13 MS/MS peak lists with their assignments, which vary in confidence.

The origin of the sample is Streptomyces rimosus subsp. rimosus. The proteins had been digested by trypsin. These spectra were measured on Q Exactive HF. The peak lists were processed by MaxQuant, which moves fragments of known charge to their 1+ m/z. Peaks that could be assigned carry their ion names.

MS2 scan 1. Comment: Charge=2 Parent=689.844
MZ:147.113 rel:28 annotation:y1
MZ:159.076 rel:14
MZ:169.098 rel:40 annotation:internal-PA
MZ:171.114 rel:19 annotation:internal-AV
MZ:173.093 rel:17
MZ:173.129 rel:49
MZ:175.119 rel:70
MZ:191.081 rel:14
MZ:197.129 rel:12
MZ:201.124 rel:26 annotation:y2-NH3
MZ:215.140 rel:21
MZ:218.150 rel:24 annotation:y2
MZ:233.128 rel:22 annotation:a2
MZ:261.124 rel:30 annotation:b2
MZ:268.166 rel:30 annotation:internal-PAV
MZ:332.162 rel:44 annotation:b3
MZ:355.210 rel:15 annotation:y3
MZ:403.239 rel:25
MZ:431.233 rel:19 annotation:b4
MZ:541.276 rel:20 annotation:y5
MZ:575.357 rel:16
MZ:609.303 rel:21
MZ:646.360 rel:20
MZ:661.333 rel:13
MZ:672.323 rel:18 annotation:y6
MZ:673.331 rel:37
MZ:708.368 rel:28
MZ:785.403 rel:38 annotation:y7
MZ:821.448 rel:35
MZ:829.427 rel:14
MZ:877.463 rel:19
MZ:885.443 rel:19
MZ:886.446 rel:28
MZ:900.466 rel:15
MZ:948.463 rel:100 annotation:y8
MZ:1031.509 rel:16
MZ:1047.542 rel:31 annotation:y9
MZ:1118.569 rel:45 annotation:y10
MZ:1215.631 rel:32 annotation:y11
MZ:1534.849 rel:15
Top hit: YPAVYLMGEHAK (confidence 99%)

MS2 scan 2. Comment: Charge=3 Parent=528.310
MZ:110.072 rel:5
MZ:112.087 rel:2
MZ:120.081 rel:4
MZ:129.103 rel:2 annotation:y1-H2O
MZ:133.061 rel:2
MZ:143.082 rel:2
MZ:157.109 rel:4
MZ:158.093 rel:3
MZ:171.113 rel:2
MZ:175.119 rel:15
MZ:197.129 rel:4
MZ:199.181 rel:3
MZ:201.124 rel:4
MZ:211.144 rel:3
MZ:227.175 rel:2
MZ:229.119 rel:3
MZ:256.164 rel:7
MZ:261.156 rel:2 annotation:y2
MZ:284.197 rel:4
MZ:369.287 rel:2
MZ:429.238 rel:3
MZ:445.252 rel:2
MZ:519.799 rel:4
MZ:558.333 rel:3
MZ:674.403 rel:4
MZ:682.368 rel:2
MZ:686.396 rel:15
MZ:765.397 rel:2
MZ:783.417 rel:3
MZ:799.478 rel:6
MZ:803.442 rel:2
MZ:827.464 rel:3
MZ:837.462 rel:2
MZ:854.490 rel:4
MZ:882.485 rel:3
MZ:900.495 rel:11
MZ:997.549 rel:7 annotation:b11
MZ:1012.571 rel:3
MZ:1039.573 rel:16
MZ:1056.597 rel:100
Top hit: KGGPGVTTADLLVINK (confidence 60%)

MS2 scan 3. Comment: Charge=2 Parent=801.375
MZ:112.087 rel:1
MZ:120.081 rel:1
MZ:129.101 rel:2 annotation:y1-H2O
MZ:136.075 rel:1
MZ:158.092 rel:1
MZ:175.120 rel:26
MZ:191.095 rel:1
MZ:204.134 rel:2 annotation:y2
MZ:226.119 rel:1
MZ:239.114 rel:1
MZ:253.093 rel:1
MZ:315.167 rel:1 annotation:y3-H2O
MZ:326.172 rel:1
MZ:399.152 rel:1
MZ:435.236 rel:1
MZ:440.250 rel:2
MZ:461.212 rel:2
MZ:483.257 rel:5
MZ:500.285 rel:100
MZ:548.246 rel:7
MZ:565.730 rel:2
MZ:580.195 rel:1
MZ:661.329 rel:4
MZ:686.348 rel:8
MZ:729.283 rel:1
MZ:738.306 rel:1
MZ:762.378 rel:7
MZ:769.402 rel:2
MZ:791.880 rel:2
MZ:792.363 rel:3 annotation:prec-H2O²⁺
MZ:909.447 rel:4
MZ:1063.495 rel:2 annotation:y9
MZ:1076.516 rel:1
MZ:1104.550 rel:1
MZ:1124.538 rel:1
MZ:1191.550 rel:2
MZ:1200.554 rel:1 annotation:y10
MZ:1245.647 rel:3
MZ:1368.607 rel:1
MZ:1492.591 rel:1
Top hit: TAQTHWEGNLMEGK (confidence 60%)

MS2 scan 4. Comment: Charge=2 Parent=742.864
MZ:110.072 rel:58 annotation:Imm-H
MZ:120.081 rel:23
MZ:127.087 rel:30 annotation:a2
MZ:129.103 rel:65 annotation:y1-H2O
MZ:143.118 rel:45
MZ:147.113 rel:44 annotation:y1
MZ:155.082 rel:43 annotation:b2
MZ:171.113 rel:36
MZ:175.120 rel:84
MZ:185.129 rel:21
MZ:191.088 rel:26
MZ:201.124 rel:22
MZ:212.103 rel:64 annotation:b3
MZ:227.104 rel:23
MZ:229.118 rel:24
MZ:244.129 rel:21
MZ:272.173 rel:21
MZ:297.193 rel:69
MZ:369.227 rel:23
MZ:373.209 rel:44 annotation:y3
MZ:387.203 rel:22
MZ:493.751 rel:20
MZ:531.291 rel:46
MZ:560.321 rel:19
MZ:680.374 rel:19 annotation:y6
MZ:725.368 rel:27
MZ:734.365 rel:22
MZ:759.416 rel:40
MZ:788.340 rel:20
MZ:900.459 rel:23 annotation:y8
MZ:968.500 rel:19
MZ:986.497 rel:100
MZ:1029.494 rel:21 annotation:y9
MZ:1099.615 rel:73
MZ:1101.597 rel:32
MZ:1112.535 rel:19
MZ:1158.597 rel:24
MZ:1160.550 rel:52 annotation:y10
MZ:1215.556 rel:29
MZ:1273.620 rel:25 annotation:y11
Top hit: GPGIMEGYHGLPEK (confidence 99%)

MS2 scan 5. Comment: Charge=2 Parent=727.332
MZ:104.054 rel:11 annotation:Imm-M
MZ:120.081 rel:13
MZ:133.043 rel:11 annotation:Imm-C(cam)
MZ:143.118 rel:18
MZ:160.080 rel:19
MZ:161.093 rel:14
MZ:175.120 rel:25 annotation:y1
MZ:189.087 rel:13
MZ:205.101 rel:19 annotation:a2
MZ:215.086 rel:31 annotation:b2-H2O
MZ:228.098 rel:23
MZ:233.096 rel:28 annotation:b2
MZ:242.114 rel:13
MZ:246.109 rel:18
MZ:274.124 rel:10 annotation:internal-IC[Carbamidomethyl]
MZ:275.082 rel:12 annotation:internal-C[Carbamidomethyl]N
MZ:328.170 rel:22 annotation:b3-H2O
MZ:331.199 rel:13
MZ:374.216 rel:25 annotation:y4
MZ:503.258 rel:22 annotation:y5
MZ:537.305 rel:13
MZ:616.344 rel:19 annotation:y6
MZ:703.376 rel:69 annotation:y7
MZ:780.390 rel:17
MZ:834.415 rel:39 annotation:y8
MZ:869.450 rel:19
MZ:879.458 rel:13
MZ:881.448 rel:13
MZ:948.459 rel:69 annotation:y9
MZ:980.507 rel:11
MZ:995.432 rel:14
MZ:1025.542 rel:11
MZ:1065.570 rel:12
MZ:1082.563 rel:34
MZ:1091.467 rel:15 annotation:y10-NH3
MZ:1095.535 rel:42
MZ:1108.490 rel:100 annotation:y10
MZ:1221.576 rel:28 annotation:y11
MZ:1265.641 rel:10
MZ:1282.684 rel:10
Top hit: MTIC[Carbamidomethyl]NMSIEAGAR (confidence 90%); else MTLC[Carbamidomethyl]NMSIEAGAR (confidence 10%)
These differ only by I and L, which have the same mass.

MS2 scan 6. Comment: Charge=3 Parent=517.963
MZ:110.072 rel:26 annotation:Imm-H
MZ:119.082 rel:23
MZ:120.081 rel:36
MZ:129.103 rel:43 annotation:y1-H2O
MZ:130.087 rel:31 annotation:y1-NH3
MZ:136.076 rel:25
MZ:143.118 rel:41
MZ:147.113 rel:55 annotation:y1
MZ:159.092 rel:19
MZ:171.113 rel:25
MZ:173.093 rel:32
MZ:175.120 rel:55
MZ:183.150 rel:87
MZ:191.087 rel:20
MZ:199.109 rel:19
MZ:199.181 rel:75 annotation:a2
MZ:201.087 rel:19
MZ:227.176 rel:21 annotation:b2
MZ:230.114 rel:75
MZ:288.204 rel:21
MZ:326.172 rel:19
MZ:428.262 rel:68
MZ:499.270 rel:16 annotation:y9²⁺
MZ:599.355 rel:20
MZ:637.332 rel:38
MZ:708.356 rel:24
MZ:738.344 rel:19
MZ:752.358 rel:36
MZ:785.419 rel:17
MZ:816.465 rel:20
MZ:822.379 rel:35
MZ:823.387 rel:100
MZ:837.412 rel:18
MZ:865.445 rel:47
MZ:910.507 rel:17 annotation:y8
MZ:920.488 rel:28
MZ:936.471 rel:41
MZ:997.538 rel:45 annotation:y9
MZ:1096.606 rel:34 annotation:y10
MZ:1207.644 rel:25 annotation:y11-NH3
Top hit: ILTQVSGDHLEVIK (confidence 90%)

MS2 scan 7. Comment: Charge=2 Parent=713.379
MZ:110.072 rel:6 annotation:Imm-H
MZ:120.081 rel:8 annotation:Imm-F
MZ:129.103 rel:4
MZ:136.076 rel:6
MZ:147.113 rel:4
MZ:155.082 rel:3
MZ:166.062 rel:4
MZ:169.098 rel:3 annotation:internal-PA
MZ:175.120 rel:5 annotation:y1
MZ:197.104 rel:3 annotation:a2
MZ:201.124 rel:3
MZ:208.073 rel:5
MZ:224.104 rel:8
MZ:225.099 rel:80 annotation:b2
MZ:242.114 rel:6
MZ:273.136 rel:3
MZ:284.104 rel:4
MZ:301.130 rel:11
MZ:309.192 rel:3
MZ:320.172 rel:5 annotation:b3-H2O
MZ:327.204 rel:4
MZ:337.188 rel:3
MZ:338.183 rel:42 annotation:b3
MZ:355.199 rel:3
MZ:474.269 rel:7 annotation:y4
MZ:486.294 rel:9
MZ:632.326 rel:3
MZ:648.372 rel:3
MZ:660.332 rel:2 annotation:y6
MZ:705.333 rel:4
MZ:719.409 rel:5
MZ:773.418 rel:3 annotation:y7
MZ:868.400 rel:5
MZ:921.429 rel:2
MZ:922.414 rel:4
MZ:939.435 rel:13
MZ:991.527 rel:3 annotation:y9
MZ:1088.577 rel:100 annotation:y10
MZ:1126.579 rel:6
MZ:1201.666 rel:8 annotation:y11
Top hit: SHIPAFLADEVAR (confidence 99%)

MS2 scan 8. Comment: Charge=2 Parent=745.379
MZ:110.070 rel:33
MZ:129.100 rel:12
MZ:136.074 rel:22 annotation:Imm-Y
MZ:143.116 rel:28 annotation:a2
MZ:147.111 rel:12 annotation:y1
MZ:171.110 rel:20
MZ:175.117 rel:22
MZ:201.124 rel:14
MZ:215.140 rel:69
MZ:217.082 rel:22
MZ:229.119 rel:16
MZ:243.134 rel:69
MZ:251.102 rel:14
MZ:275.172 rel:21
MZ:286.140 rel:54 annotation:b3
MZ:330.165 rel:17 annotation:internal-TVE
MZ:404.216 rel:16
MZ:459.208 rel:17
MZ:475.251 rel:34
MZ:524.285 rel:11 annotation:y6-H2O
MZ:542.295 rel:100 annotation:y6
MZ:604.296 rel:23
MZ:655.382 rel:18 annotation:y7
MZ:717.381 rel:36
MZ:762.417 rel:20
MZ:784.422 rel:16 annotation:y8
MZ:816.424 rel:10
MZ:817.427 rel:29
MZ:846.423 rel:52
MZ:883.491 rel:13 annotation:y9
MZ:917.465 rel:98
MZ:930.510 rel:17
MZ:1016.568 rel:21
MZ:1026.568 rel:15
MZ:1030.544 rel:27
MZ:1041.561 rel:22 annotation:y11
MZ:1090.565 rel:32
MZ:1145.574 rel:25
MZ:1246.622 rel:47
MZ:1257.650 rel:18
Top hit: GIDYGTVELPGPSGK (confidence 99%)
Probable second peptide in the scan: LETDLAELEAEGAK (2+), giving 243.134: b2 | 275.172: y3 | 404.216: y4 | 459.208: b4 | 475.251: y5 | 604.296: y6 | 717.381: y7 | 846.423: y8 | 917.465: y9 | 1030.544: y10 | 1145.574: y11 | 1246.622: y12

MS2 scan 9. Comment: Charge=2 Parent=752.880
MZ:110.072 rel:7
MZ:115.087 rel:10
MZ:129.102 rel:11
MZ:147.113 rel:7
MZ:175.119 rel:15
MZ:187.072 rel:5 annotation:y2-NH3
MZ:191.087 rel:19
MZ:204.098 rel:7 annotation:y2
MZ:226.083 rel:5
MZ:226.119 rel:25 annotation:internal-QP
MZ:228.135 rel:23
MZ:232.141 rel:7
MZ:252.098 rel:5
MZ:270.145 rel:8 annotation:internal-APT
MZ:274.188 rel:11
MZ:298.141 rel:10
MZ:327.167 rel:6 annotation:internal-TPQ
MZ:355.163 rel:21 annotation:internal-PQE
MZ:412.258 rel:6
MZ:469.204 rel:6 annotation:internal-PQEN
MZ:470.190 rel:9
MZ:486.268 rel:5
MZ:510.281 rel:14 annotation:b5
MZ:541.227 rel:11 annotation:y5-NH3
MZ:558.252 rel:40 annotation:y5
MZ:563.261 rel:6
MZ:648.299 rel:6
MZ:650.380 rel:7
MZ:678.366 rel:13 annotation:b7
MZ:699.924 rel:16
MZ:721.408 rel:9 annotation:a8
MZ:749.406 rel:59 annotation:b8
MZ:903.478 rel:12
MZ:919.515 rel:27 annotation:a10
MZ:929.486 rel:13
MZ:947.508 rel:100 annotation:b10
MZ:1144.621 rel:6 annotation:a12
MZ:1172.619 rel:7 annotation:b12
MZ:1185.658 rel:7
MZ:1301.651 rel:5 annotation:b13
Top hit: RPGAQPAAPTPQENA (confidence 90%)

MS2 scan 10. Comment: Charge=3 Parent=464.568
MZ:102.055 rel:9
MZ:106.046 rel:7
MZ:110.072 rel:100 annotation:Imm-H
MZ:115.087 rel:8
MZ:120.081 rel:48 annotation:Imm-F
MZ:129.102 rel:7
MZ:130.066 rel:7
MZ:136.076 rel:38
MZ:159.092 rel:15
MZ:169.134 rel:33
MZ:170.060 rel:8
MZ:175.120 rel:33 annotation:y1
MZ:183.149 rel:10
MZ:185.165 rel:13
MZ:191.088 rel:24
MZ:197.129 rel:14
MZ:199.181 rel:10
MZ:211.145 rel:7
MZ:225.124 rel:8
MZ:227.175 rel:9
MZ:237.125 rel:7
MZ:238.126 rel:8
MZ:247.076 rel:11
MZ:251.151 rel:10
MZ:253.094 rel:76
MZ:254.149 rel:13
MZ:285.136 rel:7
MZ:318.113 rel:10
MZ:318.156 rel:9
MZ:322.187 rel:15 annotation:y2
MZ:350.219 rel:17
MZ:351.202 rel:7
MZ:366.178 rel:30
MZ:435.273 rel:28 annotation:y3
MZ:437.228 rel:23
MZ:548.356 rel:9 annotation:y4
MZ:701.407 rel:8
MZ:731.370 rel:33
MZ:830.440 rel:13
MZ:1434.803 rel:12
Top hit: FGHC[Carbamidomethyl]LNDLLFR (confidence 90%)

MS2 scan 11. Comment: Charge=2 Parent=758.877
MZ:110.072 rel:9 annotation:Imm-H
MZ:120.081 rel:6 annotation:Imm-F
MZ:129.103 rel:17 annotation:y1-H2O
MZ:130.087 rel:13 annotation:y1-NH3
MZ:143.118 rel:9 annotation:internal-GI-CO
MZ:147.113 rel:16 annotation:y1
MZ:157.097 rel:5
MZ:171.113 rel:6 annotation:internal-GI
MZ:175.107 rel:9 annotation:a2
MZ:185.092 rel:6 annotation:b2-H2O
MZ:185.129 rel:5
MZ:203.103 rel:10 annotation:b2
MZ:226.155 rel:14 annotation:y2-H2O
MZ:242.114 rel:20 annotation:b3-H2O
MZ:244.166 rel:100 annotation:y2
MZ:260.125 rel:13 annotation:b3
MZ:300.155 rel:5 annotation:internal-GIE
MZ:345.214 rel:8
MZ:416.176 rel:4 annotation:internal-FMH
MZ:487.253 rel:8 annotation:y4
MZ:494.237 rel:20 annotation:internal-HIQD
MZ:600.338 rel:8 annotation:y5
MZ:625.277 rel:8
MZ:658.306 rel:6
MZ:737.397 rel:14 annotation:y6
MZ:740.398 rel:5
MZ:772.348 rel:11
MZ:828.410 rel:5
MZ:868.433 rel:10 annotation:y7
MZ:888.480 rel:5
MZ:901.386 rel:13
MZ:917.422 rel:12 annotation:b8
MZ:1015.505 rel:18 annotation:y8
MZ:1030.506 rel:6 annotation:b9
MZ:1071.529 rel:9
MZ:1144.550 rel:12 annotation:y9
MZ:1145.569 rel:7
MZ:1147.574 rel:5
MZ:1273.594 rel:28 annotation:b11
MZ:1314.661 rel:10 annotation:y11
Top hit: TTGIEFMHIQDPK (confidence 99%)

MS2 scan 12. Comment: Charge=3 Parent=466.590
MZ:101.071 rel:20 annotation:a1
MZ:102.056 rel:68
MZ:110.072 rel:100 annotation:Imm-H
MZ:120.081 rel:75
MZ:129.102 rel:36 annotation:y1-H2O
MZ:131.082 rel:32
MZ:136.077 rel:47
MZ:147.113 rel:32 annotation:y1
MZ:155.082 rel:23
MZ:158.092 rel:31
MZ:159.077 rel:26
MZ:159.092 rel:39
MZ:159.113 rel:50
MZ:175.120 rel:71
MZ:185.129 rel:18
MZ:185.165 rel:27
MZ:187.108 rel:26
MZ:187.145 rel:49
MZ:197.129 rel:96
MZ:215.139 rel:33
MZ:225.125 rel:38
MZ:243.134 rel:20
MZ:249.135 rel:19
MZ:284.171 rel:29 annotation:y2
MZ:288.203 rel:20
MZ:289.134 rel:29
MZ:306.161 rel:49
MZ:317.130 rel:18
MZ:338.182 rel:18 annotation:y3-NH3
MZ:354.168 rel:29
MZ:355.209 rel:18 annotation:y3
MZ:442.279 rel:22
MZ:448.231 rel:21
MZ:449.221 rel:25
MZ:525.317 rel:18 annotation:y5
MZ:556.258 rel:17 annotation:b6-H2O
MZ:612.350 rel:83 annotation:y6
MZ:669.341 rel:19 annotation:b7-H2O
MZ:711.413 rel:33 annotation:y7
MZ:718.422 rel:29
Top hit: QAGMSVLVSAVAHK (confidence 90%)

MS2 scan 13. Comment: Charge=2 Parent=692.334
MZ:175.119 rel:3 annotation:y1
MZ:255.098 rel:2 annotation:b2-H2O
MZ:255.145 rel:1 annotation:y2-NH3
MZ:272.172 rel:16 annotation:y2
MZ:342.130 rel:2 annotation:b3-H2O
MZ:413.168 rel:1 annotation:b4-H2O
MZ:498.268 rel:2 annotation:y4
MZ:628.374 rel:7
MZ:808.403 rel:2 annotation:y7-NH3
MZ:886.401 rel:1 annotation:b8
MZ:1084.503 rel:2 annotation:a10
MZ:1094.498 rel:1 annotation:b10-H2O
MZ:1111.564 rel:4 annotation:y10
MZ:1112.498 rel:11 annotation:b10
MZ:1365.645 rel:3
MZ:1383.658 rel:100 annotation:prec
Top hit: [Acetyl]-TESAQGNRPEPR (confidence 90%)